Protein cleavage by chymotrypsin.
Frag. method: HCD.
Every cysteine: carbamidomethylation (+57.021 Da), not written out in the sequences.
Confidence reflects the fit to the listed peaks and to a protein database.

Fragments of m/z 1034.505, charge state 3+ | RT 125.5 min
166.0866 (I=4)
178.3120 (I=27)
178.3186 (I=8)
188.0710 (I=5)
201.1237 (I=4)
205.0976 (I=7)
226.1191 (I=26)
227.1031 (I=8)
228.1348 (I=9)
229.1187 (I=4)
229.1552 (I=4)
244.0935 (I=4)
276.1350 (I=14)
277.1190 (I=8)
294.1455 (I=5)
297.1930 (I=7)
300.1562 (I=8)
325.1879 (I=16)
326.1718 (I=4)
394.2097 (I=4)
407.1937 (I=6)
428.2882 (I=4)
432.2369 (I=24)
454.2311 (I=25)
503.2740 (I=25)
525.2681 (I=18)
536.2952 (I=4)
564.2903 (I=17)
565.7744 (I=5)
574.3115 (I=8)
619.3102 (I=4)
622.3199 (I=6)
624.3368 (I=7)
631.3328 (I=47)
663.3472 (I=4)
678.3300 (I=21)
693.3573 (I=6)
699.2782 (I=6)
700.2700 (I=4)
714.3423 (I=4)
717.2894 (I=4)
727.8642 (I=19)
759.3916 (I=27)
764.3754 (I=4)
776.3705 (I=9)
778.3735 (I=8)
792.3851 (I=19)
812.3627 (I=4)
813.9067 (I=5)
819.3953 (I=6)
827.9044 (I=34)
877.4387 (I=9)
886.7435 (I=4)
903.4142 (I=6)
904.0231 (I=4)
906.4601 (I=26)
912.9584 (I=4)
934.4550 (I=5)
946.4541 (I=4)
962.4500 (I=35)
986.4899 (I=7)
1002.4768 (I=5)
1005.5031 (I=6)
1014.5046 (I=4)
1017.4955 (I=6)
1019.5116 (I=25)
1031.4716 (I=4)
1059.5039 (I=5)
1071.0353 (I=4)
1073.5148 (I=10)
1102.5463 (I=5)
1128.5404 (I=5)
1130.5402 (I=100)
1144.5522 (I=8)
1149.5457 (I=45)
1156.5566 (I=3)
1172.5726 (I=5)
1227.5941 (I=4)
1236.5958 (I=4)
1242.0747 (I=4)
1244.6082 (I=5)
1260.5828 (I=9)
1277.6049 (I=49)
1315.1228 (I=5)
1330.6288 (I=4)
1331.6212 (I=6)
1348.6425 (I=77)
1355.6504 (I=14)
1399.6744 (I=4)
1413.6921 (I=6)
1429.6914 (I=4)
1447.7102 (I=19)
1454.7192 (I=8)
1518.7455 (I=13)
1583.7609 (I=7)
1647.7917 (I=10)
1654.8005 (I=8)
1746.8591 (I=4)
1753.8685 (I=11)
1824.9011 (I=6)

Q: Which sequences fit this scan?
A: VQAQHPDWPAPQVEAVAQDQFQGAARAW - very strong

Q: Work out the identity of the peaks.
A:
205.0976: y1
276.1350: y2
432.2369: y3
503.2740: y4
574.3115: y5
631.3328: y6
759.3916: y7
906.4601: y8
1149.5457: y10
1277.6049: y11
1348.6425: y12
1447.7102: y13
1518.7455: y14
1647.7917: y15
1746.8591: y16
986.4899: y18²⁺
228.1348: b2
564.2903: b5
776.3705: b7
962.4500: b8
1059.5039: b9
1130.5402: b10
565.7744: b10²⁺
1227.5941: b11
1355.6504: b12
678.3300: b12²⁺
1454.7192: b13
727.8642: b13²⁺
1583.7609: b14
792.3851: b14²⁺
1654.8005: b15
827.9044: b15²⁺
1753.8685: b16
877.4387: b16²⁺
1824.9011: b17
912.9584: b17²⁺
1413.6921: b26²⁺
1017.4955: y9-NH3
1260.5828: y11-NH3
1330.6288: y12-H2O
1331.6212: y12-NH3
1429.6914: y13-H2O
819.3953: b15-NH3²⁺
536.2952: a5
934.4550: a8
1102.5463: a10
201.1237: VE-CO internal
226.1191: PQ internal
229.1187: VE internal
244.0935: QD internal
300.1562: VEA internal
325.1879: PQV internal
394.2097: PAPQ internal
454.2311: PQVE internal
525.2681: PQVEA internal
622.3199: PAPQVE internal
624.3368: PQVEAV internal